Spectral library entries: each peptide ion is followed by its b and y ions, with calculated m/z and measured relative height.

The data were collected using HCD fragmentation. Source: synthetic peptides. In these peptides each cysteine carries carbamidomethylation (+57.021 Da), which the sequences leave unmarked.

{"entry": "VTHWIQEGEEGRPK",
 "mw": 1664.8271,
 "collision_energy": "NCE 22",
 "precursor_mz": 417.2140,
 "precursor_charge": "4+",
 "mz_array": [522.927, 451.222, 386.701, 515.252, 507.248, 489.244, 664.833, 637.346, 383.206, 147.113, 524.262, 586.331, 457.288, 201.123, 229.148, 244.166, 338.182, 772.395, 293.669],
 "intensity_array": [100, 52, 36, 29, 15, 15, 14, 13, 11, 9, 9, 9, 8, 8, 7, 6, 6, 6, 3],
 "ann": ["y13+++", "y8++", "y7++", "y9++", "b13+++", "y12+++", "y11++", "b5+", "b6++", "y1+", "b4+", "y5+", "y4+", "b2+", "y4++", "y2+", "b3+", "y7+", "y5++"]}

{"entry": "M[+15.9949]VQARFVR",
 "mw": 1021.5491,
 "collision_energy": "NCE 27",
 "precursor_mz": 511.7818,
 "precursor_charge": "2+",
 "mz_array": [175.119, 848.445, 247.111, 421.256, 424.726, 776.453, 749.376, 375.170, 602.308],
 "intensity_array": [100, 64, 20, 17, 9, 8, 8, 7, 6],
 "ann": ["y1+", "b7+", "b2+", "y3+", "b7++", "y6+", "b6+", "b3+", "b5+"]}

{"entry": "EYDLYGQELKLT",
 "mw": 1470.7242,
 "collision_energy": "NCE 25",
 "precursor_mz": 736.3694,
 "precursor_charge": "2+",
 "mz_array": [788.451, 951.515, 408.140, 361.245, 1179.626, 233.150, 521.224, 1111.494, 293.113, 1064.599, 474.329, 684.288, 998.410, 120.066, 603.371, 1239.589, 869.368, 731.430, 1352.673, 741.309, 676.840, 532.803, 671.848],
 "intensity_array": [100, 84, 62, 48, 40, 36, 29, 22, 20, 19, 17, 16, 16, 15, 15, 7, 7, 7, 6, 3, 2, 2, 1],
 "ann": ["y7+", "y8+", "b3+", "y3+", "y10+", "y2+", "b4+", "b9+", "b2+", "y9+", "y4+", "b5+", "b8+", "y1+", "y5+", "b10+", "b7+", "y6+", "b11+", "b6+", "b11++", "y9++", "y11++"]}

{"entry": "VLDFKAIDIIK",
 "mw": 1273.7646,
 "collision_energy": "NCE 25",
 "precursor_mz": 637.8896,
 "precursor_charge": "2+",
 "mz_array": [531.813, 1062.619, 672.429, 588.355, 213.160, 328.187, 474.300, 147.113, 902.498, 373.281, 1015.582, 800.524, 947.592, 1128.666, 260.197, 601.392, 787.471, 488.308, 475.255, 674.387, 603.350, 508.295, 1175.703, 451.753, 400.766],
 "intensity_array": [100, 68, 55, 53, 47, 46, 43, 42, 41, 38, 37, 35, 32, 26, 20, 14, 11, 10, 10, 10, 8, 7, 2, 2, 2],
 "ann": ["y9++", "y9+", "y6+", "y10++", "b2+", "b3+", "y8++", "y1+", "b8+", "y3+", "b9+", "y7+", "y8+", "b10+", "y2+", "y5+", "b7+", "y4+", "b4+", "b6+", "b5+", "b9++", "y10+", "b8++", "y7++"]}

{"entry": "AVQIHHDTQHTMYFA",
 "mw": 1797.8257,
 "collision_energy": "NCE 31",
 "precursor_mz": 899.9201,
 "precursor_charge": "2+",
 "mz_array": [634.810, 299.171, 584.286, 700.330, 781.862, 1030.506, 549.314, 1250.526, 801.400, 171.113, 1167.565, 237.123, 855.396],
 "intensity_array": [100, 97, 82, 80, 67, 67, 31, 26, 22, 21, 21, 15, 14],
 "ann": ["b11++", "b3+", "b10++", "b12++", "b13++", "b9+", "b5+", "y10+", "b7+", "b2+", "b10+", "y2+", "b14++"]}

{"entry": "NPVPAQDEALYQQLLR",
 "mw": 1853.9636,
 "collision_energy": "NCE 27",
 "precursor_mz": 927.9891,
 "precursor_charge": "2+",
 "mz_array": [1544.807, 311.171, 772.907, 212.103, 822.441, 820.468, 1248.658, 1004.589, 1133.631, 657.404, 933.552, 870.968, 1376.717, 1447.754, 529.346, 175.119, 1643.875, 288.203, 401.287, 688.862, 479.261, 607.320, 408.224, 851.389, 1035.510, 722.347, 922.427, 1198.574, 1326.632, 1567.775, 724.381, 1454.691, 1680.859],
 "intensity_array": [100, 67, 51, 27, 17, 8, 7, 5, 5, 5, 5, 4, 4, 4, 3, 3, 2, 2, 2, 1, 1, 1, 1, 1, 1, 1, 1, 1, 1, 1, 1, 1, 1],
 "ann": ["y13+", "b3+", "y13++", "b2+", "y14++", "y6+", "y10+", "y8+", "y9+", "y5+", "y7+", "y15++", "y11+", "y12+", "y4+", "y1+", "y14+", "y2+", "y3+", "y11++", "b5+", "b6+", "b4+", "b8+", "b10+", "b7+", "b9+", "b11+", "b12+", "b14+", "y12++", "b13+", "b15+"]}

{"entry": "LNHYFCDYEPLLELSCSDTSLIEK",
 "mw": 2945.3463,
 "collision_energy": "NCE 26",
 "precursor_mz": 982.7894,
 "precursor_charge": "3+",
 "mz_array": [1139.525, 1242.488, 1052.493, 892.462, 1381.651, 726.816, 670.274, 747.871, 1252.609, 276.155, 589.356, 1113.446, 389.239, 847.880, 783.358, 950.383, 502.324, 852.940, 690.403],
 "intensity_array": [100, 77, 62, 45, 40, 34, 34, 26, 26, 21, 21, 21, 21, 20, 20, 17, 16, 16, 16],
 "ann": ["y10+", "b9+", "y9+", "y8+", "y12+", "b11++", "b10++", "y13++", "y11+", "y2+", "y5+", "b8+", "y3+", "b13++", "b12++", "b7+", "y4+", "y15++", "y6+"]}

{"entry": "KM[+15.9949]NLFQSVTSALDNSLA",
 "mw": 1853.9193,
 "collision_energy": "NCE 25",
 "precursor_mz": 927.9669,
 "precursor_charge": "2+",
 "mz_array": [826.901, 964.492, 883.443, 783.385, 778.392, 1065.540, 891.442, 650.333, 865.424, 790.394, 1223.609, 632.325, 503.265, 1336.693, 726.364, 519.241, 203.139, 1152.572, 668.850, 1077.542, 703.362, 404.214, 1205.601, 990.510, 612.308, 276.138, 290.171, 1451.720],
 "intensity_array": [100, 37, 34, 24, 23, 21, 20, 18, 18, 17, 16, 14, 13, 13, 12, 11, 8, 8, 8, 7, 7, 6, 5, 4, 4, 4, 3, 3],
 "ann": ["b15++", "b8+", "b16++", "b14++", "b6+", "b9+", "y9+", "b5+", "b7+", "y8+", "b11+", "y6+", "b4+", "b12+", "b13++", "y5+", "y2+", "b10+", "b12++", "y11+", "y7+", "y4+", "y12+", "y10+", "b11++", "b2+", "y3+", "b13+"]}

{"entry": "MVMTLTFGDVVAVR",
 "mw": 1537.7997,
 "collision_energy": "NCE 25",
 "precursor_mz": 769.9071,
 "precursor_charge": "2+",
 "mz_array": [963.526, 715.410, 862.478, 231.116, 1177.658, 1076.610, 1308.698, 463.204, 345.224, 362.157, 576.288, 658.388, 654.853, 175.119, 677.336, 444.293, 543.361, 538.809, 274.187],
 "intensity_array": [100, 60, 57, 40, 29, 28, 19, 17, 14, 13, 12, 10, 9, 8, 7, 7, 6, 2, 1],
 "ann": ["y9+", "y7+", "y8+", "b2+", "y11+", "y10+", "y12+", "b4+", "y3+", "b3+", "b5+", "y6+", "y12++", "y1+", "b6+", "y4+", "y5+", "y10++", "y2+"]}

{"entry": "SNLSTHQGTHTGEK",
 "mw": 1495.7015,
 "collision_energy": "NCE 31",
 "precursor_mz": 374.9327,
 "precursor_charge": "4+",
 "mz_array": [497.739, 434.225, 202.082, 147.113, 591.779, 729.353, 333.177, 548.263, 332.162, 394.855, 365.844, 582.773, 571.283, 857.411, 286.145, 388.851, 429.209, 365.180, 276.155, 167.092, 432.549, 672.331, 336.669, 315.166, 402.198],
 "intensity_array": [100, 85, 73, 65, 64, 56, 43, 38, 34, 31, 29, 27, 24, 23, 23, 15, 10, 9, 9, 5, 4, 4, 4, 3, 3],
 "ann": ["y9++", "y4+", "b2+", "y1+", "y11++", "y7+", "y3+", "y10++", "y9+++", "y11+++", "y10+++", "b11++", "y5+", "y8+", "y5++", "b11+++", "y8++", "y7++", "y2+", "y3++", "y12+++", "y6+", "y6++", "b3+", "b4+"]}

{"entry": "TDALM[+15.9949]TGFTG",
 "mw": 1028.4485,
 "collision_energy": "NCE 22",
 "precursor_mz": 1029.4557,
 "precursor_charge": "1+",
 "mz_array": [853.376, 954.424, 548.238, 629.260, 649.286, 706.308, 742.344, 482.225, 401.203, 813.381, 288.119, 177.087, 928.408, 324.155, 381.177, 217.082],
 "intensity_array": [100, 69, 63, 45, 39, 31, 15, 12, 11, 9, 4, 1, 1, 1, 1, 1],
 "ann": ["b8+", "b9+", "b5+", "y6+", "b6+", "b7+", "y7+", "y5+", "b4+", "y8+", "b3+", "y2+", "y9+", "y3+", "y4+", "b2+"]}